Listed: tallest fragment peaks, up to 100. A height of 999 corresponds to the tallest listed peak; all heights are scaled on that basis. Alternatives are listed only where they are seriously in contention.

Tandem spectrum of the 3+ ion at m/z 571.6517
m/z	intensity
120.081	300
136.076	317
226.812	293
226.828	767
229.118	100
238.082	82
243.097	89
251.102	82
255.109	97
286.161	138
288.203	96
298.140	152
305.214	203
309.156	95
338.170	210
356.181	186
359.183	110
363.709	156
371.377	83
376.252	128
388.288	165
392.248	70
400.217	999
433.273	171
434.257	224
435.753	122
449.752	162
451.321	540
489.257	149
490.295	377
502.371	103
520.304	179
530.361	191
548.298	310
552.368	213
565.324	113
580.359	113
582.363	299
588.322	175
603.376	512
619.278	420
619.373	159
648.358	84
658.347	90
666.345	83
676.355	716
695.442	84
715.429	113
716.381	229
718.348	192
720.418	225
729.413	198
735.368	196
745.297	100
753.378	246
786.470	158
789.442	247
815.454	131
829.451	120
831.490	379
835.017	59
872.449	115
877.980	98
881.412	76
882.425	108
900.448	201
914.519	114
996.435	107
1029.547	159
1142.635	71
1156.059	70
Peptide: [TMTpro]-EHLDVVQVWAGR (near certain, 99%)
Modified residues: a TMTpro tag on the N-terminus | Share of listed intensity explained: 19% | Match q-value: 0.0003 | Protein match: Bdellovibrio beta-sandwich domain-containing protein (Bd1369, Q6MN91) | Organism: Bdellovibrio bacteriovorus | Residues the ladder does not order: W9-R12
Fragment matches: 489.257 = y4 | 588.322 = y5 | 716.381 = y6 | 815.454 = y7 | 914.519 = y8 | 1029.547 = y9 | 1142.635 = y10 | 434.257 = b1 | 286.161 = b2 2+ | 400.217 = b4 2+ | 449.752 = b5 2+ | 305.214 = cleaved tag
Probable second peptide in the scan: [TMTpro]-GAGLLDYVNSENR (3+, m/z 571.30): 433.273 = b2 | 490.295 = b3 | 603.376 = b4 | 619.278 = y5 | 718.348 = y6 | 831.490 = b6 | 881.412 = y7 | 996.435 = y8

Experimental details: The sample analysed here came from Bdellovibrio bacteriovorus HD100. Sample details: strain: HD100 and K-12 MG1655; material: cell pellet; genotype: wild type; medium: Ca/HEPES buffer. Proteins were proteolysed with trypsin. Instrument | Orbitrap Fusion Lumos.